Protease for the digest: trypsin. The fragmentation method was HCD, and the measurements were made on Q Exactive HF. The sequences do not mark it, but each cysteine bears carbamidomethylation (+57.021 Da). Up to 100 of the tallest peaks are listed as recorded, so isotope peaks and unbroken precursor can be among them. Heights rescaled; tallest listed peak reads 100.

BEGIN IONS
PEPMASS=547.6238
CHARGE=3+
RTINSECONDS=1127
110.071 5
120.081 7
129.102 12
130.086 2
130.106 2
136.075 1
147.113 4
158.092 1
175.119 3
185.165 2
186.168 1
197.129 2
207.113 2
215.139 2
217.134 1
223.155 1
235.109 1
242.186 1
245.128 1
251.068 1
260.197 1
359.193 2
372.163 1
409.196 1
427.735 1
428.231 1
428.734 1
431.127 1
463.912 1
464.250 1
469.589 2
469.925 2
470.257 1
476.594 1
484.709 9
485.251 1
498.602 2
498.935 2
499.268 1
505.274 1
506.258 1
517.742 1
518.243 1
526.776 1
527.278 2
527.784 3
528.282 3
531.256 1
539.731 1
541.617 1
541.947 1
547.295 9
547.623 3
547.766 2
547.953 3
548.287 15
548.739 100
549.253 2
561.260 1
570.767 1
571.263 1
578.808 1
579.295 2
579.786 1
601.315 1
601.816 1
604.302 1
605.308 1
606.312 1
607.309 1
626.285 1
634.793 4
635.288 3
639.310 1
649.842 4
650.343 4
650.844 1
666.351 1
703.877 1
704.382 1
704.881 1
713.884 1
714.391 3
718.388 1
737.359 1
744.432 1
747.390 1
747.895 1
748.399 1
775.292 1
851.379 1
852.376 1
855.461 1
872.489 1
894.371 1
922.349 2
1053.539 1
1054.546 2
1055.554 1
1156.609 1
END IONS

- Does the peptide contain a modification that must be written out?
  The answer is no.

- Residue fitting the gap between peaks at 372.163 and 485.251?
  Gap 113.088: leucine or isoleucine (L/I), residue mass 113.084.

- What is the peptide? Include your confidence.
  FSHIFHQENQIIK
Posterior probability: 0.99

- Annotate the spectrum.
  - y1 +K, 147.113
- y2 +I, 260.197
- y6, 744.432
- y7 +Q, 872.489
- y8^2 +H, 505.274
- y9 +F, 1156.609
- y9^2, 578.808
- y11^2 +HI, 703.877
- y11^3, 469.589
- y12^2 +S, 747.390
- y12^3, 498.602
- b2 +FS, 235.109
- b3 +H, 372.163
- b4 +I, 485.251
- b9^2, 570.767
- b10^2 +Q, 634.793
- y1-H2O, 129.102
- y1-NH3, 130.086
- y2-H2O, 242.186
- y7-NH3, 855.461
- y7-H2O^2, 427.735
- y7-NH3^2, 428.231
- b10-NH3^2, 626.285
- a2, 207.113
- precursor-H2O^3, 541.617
- precursor^3, 547.623
- H immonium, 110.071
- F immonium, 120.081
- y1-H2O+i, 130.106
- y7-NH3^2+i, 428.734
- y11^3+i, 469.925
- y11^3+2i, 470.257
- y12^3+i, 498.935
- y12^3+2i, 499.268
- precursor-H2O^3+i, 541.947
- precursor^3+i, 547.953
- y11^2+i, 704.382
- y11^2+2i, 704.881
- y12^2+i, 747.895
- y12^2+2i, 748.399